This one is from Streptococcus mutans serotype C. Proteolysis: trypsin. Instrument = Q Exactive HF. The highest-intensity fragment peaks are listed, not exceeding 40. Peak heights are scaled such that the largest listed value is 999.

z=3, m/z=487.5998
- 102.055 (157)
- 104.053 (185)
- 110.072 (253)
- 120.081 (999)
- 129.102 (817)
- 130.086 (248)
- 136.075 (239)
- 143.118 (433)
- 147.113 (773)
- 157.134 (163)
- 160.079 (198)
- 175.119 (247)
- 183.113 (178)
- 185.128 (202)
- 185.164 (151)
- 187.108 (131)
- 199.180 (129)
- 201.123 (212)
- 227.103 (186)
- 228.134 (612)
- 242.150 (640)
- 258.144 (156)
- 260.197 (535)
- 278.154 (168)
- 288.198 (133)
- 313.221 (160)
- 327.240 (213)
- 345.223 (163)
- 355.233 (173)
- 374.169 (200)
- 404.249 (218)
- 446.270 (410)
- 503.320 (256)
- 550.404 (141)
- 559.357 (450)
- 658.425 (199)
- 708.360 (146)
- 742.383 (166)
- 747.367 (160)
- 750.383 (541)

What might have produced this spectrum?
IAGIIENPEFVMK, probability 99%

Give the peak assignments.
Imm-F = 120.081; y1-H2O = 129.102; y1 = 147.113; b3 = 242.150; y6 = 750.383; y1-NH3 = 130.086; a4 = 327.240; b2 = 185.128; PEF internal = 374.169; Imm-M = 104.053; b4 = 355.233; y2 = 278.154; a2 = 157.134; Imm-E = 102.055